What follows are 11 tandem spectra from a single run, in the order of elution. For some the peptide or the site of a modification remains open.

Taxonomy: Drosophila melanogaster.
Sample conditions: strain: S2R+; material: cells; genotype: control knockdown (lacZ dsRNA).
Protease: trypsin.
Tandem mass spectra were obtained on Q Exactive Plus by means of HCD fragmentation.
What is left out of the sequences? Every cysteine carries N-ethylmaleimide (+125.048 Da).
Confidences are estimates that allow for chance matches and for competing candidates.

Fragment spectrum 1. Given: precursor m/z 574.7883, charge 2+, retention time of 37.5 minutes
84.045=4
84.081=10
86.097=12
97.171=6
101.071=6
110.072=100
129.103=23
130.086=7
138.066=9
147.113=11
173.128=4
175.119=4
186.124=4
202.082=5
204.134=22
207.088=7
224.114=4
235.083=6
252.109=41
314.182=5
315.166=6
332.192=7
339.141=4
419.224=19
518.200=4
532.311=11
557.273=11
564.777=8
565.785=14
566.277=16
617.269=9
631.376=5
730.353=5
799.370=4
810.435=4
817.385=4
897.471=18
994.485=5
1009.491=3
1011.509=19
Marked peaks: nothing assigned
Shortlist: not identified
Observed mass: 1147.562 Da

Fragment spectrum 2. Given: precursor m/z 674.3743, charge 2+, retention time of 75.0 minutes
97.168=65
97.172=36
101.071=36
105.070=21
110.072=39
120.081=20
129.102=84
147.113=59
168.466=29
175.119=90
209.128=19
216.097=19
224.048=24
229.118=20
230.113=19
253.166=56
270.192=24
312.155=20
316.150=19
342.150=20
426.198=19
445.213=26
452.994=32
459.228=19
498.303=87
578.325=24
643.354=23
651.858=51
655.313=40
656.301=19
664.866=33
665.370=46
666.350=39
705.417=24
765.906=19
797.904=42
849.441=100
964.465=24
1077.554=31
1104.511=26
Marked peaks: {"849.441": "y8", "175.119": "y1", "498.303": "b4", "253.166": "b2-NH3", "665.370": "precursor-H2O^2 isotope", "664.866": "precursor-H2O^2", "1077.554": "y10", "964.465": "y9", "270.192": "b2", "316.150": "internal-LDS"}
Shortlist:
1) IRLDSASNTTLR as its M+1 isotope: good
Elemental formula: C55H99N19O20 | Theoretical neutral mass: 1345.7314 Da | Protein's organism: Drosophila melanogaster | Observed mass: 1346.734 Da (M+1 peak)

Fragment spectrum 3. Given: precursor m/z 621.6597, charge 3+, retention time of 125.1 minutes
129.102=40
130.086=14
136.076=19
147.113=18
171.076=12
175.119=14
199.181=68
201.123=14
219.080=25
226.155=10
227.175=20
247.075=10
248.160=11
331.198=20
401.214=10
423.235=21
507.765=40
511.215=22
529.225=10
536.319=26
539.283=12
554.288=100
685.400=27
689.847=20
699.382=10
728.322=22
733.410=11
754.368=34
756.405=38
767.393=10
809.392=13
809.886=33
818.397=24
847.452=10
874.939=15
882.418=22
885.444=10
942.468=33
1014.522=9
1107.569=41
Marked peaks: {"554.288": "y9^2", "199.181": "a2", "1107.569": "y9", "129.102": "y1-H2O", "754.368": "y13^2", "809.886": "y14-NH3^2", "818.397": "y14^2", "882.418": "y7", "227.175": "b2", "689.847": "y12^2", "136.076": "imm Y", "147.113": "y1", "874.939": "y15^2", "130.086": "y1-NH3", "809.392": "y14-H2O^2", "539.283": "y4", "248.160": "y2", "767.393": "y6", "226.155": "internal-PK"}
Shortlist:
1) LLQEGVDPKDLDQYTK as its M+1 isotope: firm
Elemental formula: C82H132N20O29 | Theoretical neutral mass: 1860.9469 Da | Protein's organism: Drosophila melanogaster | Observed mass: 1861.957 Da (M+1 peak)

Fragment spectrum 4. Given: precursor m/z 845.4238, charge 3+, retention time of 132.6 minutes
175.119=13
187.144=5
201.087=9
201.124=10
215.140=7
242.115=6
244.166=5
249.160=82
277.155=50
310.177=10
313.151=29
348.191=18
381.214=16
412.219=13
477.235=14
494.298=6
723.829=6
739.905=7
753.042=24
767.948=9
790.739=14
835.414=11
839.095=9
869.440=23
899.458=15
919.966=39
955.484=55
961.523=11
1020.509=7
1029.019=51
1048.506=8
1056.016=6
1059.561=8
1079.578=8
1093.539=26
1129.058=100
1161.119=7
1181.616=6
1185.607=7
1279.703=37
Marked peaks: {"1129.058": "y21^2", "249.160": "a2", "955.484": "y18^2", "1029.019": "y19^2", "277.155": "b2", "919.966": "y17^2", "1093.539": "y20^2", "753.042": "y21^3", "869.440": "y16^2", "348.191": "b3", "381.214": "y3", "790.739": "y22^3", "477.235": "b4", "310.177": "y2", "201.124": "internal-SL", "839.095": "precursor-H2O^3", "201.087": "internal-AE", "1079.578": "y10", "739.905": "y13^2", "1020.509": "y19-NH3^2", "1185.607": "y22^2", "494.298": "y4"}
Shortlist:
1) YLAEFATGSDRKDAAENSLIAYK as its M+1 isotope: firm
Elemental formula: C112H173N29O38 | Theoretical neutral mass: 2532.2496 Da | Observed mass: 2533.250 Da (M+1 peak)

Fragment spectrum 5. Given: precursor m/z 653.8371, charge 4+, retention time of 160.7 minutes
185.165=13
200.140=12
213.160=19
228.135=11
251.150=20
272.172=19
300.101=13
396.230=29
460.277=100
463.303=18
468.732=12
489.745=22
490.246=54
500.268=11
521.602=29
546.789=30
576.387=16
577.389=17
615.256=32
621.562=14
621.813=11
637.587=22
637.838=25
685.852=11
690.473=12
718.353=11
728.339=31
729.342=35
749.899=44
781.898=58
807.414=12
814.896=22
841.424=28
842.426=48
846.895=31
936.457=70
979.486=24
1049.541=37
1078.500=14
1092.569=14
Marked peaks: {"460.277": "y7^2", "936.457": "b7", "781.898": "y12^2", "749.899": "y12-CH4SO^2", "1049.541": "b8", "846.895": "b13^2", "521.602": "y12^3", "637.838": "precursor-CH4SO^4 isotope", "637.587": "precursor-CH4SO^4", "807.414": "b6", "468.732": "b7^2", "200.140": "y3-NH3^2"}
Shortlist:
1) NYRPLYEIPHM(ox)FDAREFLRK as its M+1 isotope: tentative
Observed mass: 2611.319 Da (M+1 peak)

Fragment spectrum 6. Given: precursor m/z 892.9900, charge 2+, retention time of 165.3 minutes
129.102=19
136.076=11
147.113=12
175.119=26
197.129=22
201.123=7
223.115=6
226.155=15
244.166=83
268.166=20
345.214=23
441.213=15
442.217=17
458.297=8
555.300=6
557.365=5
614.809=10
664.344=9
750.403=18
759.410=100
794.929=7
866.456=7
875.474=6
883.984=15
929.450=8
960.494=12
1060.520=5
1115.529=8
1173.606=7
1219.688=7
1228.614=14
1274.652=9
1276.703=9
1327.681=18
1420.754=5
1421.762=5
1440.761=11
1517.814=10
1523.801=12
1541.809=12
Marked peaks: {"759.410": "y14^2", "244.166": "y2", "345.214": "y3", "197.129": "b2", "268.166": "b3", "129.102": "y1-H2O", "1327.681": "b13", "750.403": "y14-H2O^2", "226.155": "y2-H2O", "883.984": "precursor-H2O^2", "1228.614": "b12", "147.113": "y1", "1523.801": "b15-H2O", "1541.809": "b15", "1440.761": "b14", "1517.814": "y14", "614.809": "b12^2", "1276.703": "y11", "664.344": "b13^2", "929.450": "b10", "458.297": "y4", "1115.529": "b11", "794.929": "y15^2", "1219.688": "y10", "1421.762": "y13 isotope", "557.365": "y5", "1420.754": "y13"}
Shortlist:
1) (+26)-LGAPGSGPHEWLVLTPK: tentative
Observed mass: 1783.965 Da

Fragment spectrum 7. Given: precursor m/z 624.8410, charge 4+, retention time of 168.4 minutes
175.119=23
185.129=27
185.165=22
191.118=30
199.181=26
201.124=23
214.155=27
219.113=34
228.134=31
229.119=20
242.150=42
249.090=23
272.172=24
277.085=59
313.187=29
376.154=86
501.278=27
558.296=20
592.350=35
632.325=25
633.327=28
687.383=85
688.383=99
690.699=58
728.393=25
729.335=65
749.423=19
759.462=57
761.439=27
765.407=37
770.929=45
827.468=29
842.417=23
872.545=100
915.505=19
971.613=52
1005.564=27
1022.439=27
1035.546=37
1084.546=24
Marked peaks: {"729.335": "y5", "690.699": "y17^3", "770.929": "b14^2", "1035.546": "y17^2", "827.468": "b15^2", "313.187": "b3", "501.278": "y4", "185.129": "b2", "728.393": "y18^3", "272.172": "y2", "1084.546": "y8", "842.417": "y6", "175.119": "y1"}
Shortlist:
1) ALQLPAKENLPHVEIICTQPR as its M+1 isotope: firm
Elemental formula: C111H183N31O32S | Theoretical neutral mass: 2494.3366 Da | Protein's organism: Drosophila melanogaster | Observed mass: 2495.335 Da (M+1 peak)

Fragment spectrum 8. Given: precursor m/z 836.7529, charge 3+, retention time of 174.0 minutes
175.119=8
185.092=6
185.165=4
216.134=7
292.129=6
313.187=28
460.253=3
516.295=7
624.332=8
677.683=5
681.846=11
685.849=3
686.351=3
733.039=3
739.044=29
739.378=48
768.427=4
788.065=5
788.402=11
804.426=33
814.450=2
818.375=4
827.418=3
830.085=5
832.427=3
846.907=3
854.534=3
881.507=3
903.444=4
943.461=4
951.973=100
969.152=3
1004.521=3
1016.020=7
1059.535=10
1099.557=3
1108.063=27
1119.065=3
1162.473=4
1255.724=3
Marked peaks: {"951.973": "y15^2", "739.378": "y18^3 isotope", "739.044": "y18^3", "313.187": "internal-PSK", "1108.063": "y18^2", "681.846": "y10^2", "788.402": "y19^3 isotope", "1059.535": "y17^2", "175.119": "y1", "624.332": "y9^2", "1016.020": "y16^2", "516.295": "y7^2", "216.134": "internal-SK", "292.129": "b3", "185.092": "internal-PS", "788.065": "y19^3", "830.085": "precursor-H2O^3", "943.461": "y15-NH3^2", "903.444": "y14^2", "846.907": "y13^2", "460.253": "internal-FPSK", "1099.557": "y18-NH3^2", "814.450": "b8"}
Shortlist:
1) SGFPSKPITNDDTDRIFVCLR as its M+2 isotope: firm
Elemental formula: C110H172N30O35S | Theoretical neutral mass: 2505.2322 Da | Protein's organism: Drosophila melanogaster | Observed mass: 2507.237 Da (M+2 peak)

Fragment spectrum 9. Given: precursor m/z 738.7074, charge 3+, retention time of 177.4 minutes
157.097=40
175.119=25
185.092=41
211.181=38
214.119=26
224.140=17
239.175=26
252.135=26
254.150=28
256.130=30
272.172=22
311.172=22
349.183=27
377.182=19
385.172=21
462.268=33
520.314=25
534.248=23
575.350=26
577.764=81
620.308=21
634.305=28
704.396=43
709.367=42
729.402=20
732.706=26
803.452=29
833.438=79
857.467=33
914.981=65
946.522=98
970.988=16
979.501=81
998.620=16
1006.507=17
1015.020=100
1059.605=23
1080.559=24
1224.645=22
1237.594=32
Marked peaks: {"1015.020": "y17^2", "946.522": "y8", "979.501": "y16^2", "577.764": "b10^2", "833.438": "y7", "914.981": "y15^2", "704.396": "y6", "709.367": "y18^3", "185.092": "b2", "157.097": "a2", "857.467": "y14^2", "462.268": "y4", "256.130": "b3", "634.305": "b11^2", "349.183": "y3", "575.350": "y5", "732.706": "precursor-NH3^3", "175.119": "y1", "1059.605": "y9", "385.172": "b4", "729.402": "y12^2", "1006.507": "y17-NH3^2", "970.988": "y16-NH3^2"}
Shortlist:
1) SPAEDQQRNQILEELLSSR as its M+1 isotope: firm
Elemental formula: C91H153N29O35 | Theoretical neutral mass: 2212.1084 Da | Protein's organism: Drosophila melanogaster | Observed mass: 2213.100 Da (M+1 peak)

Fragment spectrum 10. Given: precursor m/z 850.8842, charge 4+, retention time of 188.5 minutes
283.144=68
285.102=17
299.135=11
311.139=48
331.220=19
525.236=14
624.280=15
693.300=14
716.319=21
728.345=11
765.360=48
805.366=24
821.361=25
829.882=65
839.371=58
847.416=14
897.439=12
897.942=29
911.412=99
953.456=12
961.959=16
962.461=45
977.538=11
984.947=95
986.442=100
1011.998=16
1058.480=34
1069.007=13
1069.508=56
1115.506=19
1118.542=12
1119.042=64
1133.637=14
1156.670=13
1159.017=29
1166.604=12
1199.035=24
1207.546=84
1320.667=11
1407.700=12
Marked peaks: {"986.442": "b8", "911.412": "y15^2", "984.947": "y16^2", "1207.546": "y20^2", "283.144": "internal-FY-CO", "829.882": "y14^2", "839.371": "b7", "765.360": "y13^2", "311.139": "internal-FY", "1058.480": "y17^2", "1159.017": "y19^2", "821.361": "b7-H2O", "805.366": "y20^3", "1199.035": "y20-NH3^2", "716.319": "b12^2", "331.220": "y2", "1115.506": "y18^2", "285.102": "b2", "624.280": "b5", "693.300": "b6-H2O", "299.135": "internal-PSN"}
Shortlist:
1) M(ox)HPELSQFPSNFFYEGSLQNGVCAEDRR as its M+1 isotope: good
Elemental formula: C148H215N41O48S2 | Theoretical neutral mass: 3398.5085 Da | Protein's organism: Drosophila melanogaster | Observed mass: 3399.508 Da (M+1 peak)

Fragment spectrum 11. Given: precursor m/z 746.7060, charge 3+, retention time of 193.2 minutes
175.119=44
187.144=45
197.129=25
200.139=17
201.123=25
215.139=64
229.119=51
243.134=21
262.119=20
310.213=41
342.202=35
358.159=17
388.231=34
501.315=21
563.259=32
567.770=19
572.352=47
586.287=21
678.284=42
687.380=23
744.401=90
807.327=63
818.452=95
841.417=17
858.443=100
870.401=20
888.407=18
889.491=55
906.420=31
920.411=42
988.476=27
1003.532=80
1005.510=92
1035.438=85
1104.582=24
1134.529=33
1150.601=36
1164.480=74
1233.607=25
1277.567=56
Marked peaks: {"858.443": "y8", "1005.510": "y9", "744.401": "y7", "572.352": "y5", "175.119": "y1", "388.231": "y3", "1134.529": "b10", "906.420": "b8", "1233.607": "b11", "1104.582": "y10", "687.380": "y6", "501.315": "y4", "567.770": "b10^2", "888.407": "b8-H2O", "841.417": "y8-NH3"}
Shortlist:
1) (ac)-EKDFSGTVVEVFNGDAINVR: tentative
Observed mass: 2237.096 Da